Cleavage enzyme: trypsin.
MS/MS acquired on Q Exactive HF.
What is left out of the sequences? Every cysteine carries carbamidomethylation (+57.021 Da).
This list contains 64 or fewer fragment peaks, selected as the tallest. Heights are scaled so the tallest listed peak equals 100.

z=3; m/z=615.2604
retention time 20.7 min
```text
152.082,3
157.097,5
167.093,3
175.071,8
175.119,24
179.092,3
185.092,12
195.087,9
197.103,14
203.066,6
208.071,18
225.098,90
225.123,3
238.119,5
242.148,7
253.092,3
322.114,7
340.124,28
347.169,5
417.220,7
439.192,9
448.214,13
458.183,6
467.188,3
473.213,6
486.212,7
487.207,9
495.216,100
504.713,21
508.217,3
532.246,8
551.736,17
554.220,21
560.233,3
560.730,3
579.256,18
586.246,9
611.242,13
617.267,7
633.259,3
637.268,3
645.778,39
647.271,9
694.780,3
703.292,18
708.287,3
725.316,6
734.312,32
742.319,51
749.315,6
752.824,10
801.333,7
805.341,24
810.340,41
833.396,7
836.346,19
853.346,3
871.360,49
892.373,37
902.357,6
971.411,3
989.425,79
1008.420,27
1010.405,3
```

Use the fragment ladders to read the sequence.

Precursor m/z 615.2604, charge 3+, neutral mass 1842.759 Da.

y series, C-terminal residue first, counted from water plus a proton (19.018):
y1 175.119: +156.101 = R
y3 347.169: +172.050 = a gap (could be D + G, in either order)
y4 448.214: +101.045 = T
y5 579.256: +131.042 = M
y6 742.319: +163.063 = Y
y7 871.360: +129.041 = E
y8 1008.420: +137.060 = H
MH+ exceeds the last y ion by 835.35, corresponding to a stretch of undetermined residues

b ladder from the N-terminus, baseline proton = 1.007:
b2 225.098: +224.091 = a gap (could be H + S, in either order)
b3 340.124: +115.026 = D
b4 439.192: +99.068 = V
b5 554.220: +115.028 = D
b6 611.242: +57.022 = G
b7 708.287: +97.045 = P
b8 836.346: +128.059 = Q

That gives {224.091}DVDGPQHEYMT{172.050}R; these steps do not settle the rest.

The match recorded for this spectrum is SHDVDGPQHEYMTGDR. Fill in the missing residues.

The gap of 224.091 is SH, calculated 224.091.
The gap of 172.050 is GD, calculated 172.048.
Whole peptide: calculated 1842.759 Da, measured 1842.759.

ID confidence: 0.99
Explained peaks:
mz,ion
175.119,y1
347.169,y3
448.214,y4
579.256,y5
742.319,y6
871.360,y7
1008.420,y8
504.713,y8^2
617.267,y10^2
645.778,y11^2
703.292,y12^2
752.824,y13^2
810.340,y14^2
586.246,y15^3
225.098,b2
340.124,b3
439.192,b4
554.220,b5
611.242,b6
708.287,b7
836.346,b8
487.207,b9^2
551.736,b10^2
633.259,b11^2
749.315,b13^2
853.346,y7-H2O
560.233,y9-NH3^2
637.268,y11-NH3^2
694.780,y12-NH3^2
801.333,y14-H2O^2
322.114,b3-H2O
197.103,a2
253.092,internal HD
467.188,internal HDVD
560.730,y9-NH3^2 iso1
Looks chimeric with: GALPSASDDNQR/2 at m/z 615.79, with b3 242.148, y3 417.220, y4 532.246, y5 647.271, y7 805.341, y8 892.373, y9 989.425